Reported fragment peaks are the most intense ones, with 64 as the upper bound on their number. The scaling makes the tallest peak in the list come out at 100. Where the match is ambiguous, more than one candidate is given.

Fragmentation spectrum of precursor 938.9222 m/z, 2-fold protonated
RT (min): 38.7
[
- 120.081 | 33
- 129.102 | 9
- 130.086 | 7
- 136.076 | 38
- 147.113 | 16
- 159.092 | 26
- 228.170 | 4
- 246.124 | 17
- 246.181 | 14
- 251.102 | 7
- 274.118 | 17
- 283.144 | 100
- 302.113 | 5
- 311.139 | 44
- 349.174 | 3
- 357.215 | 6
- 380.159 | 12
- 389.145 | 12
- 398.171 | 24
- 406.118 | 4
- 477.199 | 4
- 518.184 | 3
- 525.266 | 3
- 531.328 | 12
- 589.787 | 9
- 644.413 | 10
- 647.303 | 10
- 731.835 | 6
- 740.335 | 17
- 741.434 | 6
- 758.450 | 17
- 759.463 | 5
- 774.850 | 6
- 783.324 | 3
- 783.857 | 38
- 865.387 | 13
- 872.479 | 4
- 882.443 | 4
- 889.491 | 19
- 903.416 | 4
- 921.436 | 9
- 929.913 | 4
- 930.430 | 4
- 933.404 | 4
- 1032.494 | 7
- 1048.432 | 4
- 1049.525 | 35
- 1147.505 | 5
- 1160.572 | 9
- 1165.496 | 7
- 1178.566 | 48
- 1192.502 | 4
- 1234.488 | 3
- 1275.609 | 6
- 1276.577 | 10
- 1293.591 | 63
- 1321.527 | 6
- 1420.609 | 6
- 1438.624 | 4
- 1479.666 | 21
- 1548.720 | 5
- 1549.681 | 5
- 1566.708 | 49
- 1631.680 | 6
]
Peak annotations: y1 +K at 147.113, y2 +V at 246.181, y4 +RE at 531.328, y5 +L at 644.413, y6 +N at 758.450, y7 +M at 889.491, y8 +C[Carbamidomethyl] at 1049.525, y8++ at 525.266, y9 +E at 1178.566, y9++ at 589.787, y10 +D at 1293.591, y10++ at 647.303, y11 +W at 1479.666, y11++ at 740.335, y12 +S at 1566.708, y12++ at 783.857, y13++ +Y at 865.387, b2 +FY at 311.139, b3 +S at 398.171, b12 at 1631.680, y1-H2O at 129.102, y1-NH3 at 130.086, y2-H2O at 228.170, y3-H2O at 357.215, y6-NH3 at 741.434, y8-NH3 at 1032.494, y10-NH3 at 1276.577, y11-NH3++ at 731.835, y12-NH3 at 1549.681, y12-H2O++ at 774.850, b3-H2O at 380.159, a2 at 283.144, prec-H2O++ at 929.913, SW-CO internal at 246.124, YS internal at 251.102, SW internal at 274.118, WD internal at 302.113, SWD internal at 389.145, imm. F at 120.081, imm. Y at 136.076, imm. W at 159.092
Plausible peptides: {"FYSWDEC[Carbamidomethyl]MNLREVK": "99%"}
Molecular formula: C83H121N21O25S2; Theoretical neutral mass: 1875.8284 Da; Mass error: +0.8 ppm; Backbone bonds with an ion: 12 of 13; Measured neutral mass: 1875.830 Da; Residues the ladder does not order: R11-E12

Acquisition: Fragmentation by HCD. Source: synthetic peptides.